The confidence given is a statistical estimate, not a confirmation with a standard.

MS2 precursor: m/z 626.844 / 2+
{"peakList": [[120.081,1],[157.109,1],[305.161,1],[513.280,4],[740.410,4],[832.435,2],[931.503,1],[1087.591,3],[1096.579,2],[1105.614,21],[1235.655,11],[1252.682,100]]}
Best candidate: RQIDATFVRF - 0.90
Modifications: none; Molecular formula: C57H89N17O15; Share of listed intensity explained: 76%; Protein match: Protein phosphatase 1 regulatory subunit 7 (PPP1R7, Q15435); Species: Homo sapiens; Neutral mass: 1251.673 Da
Matched peaks: {"y6": 740.41, "y9 +QID": 1096.58, "b4": 513.28, "b7 +ATF": 832.44, "b8 +V": 931.50, "y2-NH3": 305.16, "parent": 1252.68, "imm F": 120.08}

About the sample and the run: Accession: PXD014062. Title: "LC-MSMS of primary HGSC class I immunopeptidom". The sample was sourced from Homo sapiens. Recorded for this sample: material: ovarian tumor tissue; clinical group: high-grade serous ovarian carcinoma; extract: MHC class I immunoprecipitated peptides (W6/32). Take into account that no protease digestion was applied to these peptides. What were the spectra measured on? Q Exactive HF.